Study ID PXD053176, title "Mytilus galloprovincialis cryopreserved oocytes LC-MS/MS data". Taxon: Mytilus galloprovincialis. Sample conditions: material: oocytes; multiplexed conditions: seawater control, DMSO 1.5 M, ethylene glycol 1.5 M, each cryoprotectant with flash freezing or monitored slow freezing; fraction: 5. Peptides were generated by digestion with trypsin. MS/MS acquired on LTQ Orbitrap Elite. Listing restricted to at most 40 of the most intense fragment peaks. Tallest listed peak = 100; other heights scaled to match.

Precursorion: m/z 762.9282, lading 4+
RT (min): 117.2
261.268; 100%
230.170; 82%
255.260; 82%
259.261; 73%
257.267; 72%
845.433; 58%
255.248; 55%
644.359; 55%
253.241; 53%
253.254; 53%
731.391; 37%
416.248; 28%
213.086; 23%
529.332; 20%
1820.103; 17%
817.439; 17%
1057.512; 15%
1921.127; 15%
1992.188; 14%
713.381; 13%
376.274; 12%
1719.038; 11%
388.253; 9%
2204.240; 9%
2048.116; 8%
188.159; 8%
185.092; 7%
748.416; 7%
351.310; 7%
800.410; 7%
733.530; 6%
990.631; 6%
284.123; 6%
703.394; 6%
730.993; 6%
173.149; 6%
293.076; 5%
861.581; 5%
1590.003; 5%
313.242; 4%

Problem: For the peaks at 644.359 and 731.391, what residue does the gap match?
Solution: Observed 87.032, residue mass 87.032, matched to serine (S).

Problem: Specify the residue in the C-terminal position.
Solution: Lysine [K].

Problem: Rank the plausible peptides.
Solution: [+229.1629]-WLDSNPDATTEELK[+229.1629]EQK[+229.1629]K[+229.1629]
Confidence: very strong, 99%

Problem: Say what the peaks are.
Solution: 230.170: whole tag | 284.123: internal-PDA | 376.274: y1 | 388.253: a1 | 416.248: b1 | 529.332: b2 | 644.359: b3 | 703.394: a4 | 713.381: b4-H2O | 730.993: y6 2+ | 731.391: b4 | 733.530: y2 | 817.439: a5 | 845.433: b5 | 990.631: y4 | 1057.512: b7 | 1590.003: y7 | 1820.103: y9 | 1992.188: y11

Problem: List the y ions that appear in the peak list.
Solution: y1, y2, y4, y6, y7, y9 and y11.

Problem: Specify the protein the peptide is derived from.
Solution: Endoplasmic reticulum chaperone BIP (MGAL_10B043700, A0A8B6DZ82), residues 654 to 671.

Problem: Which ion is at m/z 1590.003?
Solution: The identity of the m/z 1590.003 peak is y7: the last 7 residues (ELKEQKK), charge 1+.